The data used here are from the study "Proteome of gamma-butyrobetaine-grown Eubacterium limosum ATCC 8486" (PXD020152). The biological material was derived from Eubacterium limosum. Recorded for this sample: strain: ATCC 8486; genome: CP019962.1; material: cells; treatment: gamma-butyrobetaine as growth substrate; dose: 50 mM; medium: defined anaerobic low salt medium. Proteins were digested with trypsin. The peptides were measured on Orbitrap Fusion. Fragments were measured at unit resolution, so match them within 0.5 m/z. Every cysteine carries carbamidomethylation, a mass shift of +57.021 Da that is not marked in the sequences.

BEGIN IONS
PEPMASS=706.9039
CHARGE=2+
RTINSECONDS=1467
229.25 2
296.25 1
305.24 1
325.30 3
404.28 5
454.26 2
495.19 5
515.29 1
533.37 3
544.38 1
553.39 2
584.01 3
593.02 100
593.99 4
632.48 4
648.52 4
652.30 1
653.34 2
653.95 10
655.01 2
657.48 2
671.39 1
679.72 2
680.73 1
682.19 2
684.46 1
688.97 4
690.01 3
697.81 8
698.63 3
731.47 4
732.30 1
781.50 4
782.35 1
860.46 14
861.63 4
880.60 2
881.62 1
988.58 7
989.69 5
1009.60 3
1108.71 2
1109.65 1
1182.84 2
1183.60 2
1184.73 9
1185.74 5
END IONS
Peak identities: y3 305.24; y4 404.28; y5 533.37; y6 632.48; y7 731.47; y8 860.46; y9 988.58; y11 1184.73; y11++ 593.02; y12++ 657.48; b5 553.39; b7 781.50; b8 880.60; b9 1009.60; b10 1108.71; y12-H2O++ 648.52; y7 isotope 732.30; b7 isotope 782.35; y8 isotope 861.63; b8 isotope 881.62; y9 isotope 989.69; b10 isotope 1109.65; y11 isotope 1185.74
Call: VEPVKEVVEVGTK
Conf.: 0.99
Modifications: none; Calculated mass: 1411.7922 Da; Neutral mass: 1411.793 Da